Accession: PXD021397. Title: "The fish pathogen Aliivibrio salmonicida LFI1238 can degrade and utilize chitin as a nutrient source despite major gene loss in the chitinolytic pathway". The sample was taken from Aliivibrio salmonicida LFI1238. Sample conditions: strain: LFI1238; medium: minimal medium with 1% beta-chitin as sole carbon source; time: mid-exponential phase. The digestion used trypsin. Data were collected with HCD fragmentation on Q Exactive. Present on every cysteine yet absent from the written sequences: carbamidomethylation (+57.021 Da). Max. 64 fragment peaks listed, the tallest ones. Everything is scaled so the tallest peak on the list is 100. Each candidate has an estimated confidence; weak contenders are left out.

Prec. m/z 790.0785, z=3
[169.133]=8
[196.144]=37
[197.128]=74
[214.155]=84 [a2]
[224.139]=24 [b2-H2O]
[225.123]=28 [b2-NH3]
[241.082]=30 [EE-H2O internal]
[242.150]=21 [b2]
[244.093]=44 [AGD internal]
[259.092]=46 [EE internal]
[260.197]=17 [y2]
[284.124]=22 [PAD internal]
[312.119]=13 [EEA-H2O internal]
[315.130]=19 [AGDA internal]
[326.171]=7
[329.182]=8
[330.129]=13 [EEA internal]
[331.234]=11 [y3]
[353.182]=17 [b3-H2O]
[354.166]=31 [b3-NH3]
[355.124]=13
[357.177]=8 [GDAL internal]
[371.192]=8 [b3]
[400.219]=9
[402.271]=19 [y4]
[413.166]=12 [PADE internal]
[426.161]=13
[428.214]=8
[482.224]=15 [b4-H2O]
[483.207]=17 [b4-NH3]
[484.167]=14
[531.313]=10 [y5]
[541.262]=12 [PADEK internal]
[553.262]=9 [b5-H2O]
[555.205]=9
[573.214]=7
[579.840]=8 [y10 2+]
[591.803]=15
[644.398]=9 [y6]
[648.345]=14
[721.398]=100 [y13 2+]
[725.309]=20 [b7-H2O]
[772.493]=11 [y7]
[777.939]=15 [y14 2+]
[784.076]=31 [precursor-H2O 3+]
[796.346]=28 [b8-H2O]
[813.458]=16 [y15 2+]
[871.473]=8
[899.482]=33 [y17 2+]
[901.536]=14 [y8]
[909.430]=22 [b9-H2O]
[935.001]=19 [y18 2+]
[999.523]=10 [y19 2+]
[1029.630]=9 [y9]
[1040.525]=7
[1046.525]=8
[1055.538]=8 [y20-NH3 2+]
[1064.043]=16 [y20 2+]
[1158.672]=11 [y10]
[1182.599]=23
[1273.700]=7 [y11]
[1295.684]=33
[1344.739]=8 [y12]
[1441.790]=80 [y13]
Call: QIEEAGDALPADEKEKIEAAIK
Match confidence: almost certain, 99%
Modifications: none; Molecular formula: C102H170N26O38; Calculated monoisotopic mass: 2367.2169 Da; Error: -1.4 ppm; Matched intensity: 76%; Backbone bonds with an ion: 18 of 21; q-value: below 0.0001; Observed mass: 2367.214 Da